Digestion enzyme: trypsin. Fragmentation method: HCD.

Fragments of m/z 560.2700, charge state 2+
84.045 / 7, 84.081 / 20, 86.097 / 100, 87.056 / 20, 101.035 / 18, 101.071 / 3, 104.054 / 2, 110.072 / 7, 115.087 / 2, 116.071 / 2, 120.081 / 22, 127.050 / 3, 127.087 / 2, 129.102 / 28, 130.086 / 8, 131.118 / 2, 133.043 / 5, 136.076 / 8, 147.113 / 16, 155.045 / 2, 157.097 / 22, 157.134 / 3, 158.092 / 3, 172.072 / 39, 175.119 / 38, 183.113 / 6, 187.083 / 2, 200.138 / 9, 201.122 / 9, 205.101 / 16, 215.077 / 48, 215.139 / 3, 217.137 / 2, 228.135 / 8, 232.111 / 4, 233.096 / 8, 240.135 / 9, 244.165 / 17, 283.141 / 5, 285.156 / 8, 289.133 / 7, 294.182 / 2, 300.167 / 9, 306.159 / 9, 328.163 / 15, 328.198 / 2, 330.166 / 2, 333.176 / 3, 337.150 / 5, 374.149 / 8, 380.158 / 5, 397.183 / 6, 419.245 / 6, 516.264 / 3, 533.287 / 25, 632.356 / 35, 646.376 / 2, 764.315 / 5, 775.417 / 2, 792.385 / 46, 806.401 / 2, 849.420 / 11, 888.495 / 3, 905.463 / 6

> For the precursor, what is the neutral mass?
Taking the proton mass 1.00728 off the m/z and then multiplying by 2 gives 1118.525 Da.

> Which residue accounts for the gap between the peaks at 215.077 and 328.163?
A residue mass of 113.084, that of leucine or isoleucine (L/I), matches the observed gap of 113.086.

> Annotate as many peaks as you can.
175.119 [y1]; 306.159 [y2]; 419.245 [y3]; 533.287 [y4]; 632.356 [y5]; 792.385 [y6]; 905.463 [y7]; 101.035 [b1]; 215.077 [b2]; 328.163 [b3]; 158.092 [y1-NH3]; 289.133 [y2-NH3]; 516.264 [y4-NH3]; 187.083 [a2]; 300.167 [a3]; 200.138 [NL-CO internal]; 228.135 [NL internal]; 374.149 [C(cam)VN internal]; 86.097 [immonium L/I]; 87.056 [immonium N]; 104.054 [immonium M]; 133.043 [immonium C(cam)]

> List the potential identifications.
1) (carb)-GNLC(cam)VNLMR | 0.90

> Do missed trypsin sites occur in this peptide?
Zero.

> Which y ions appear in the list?
y1, y2, y3, y4, y5, y6 and y7.

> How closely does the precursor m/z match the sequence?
-6.3 ppm, based on a calculated m/z of 560.2735.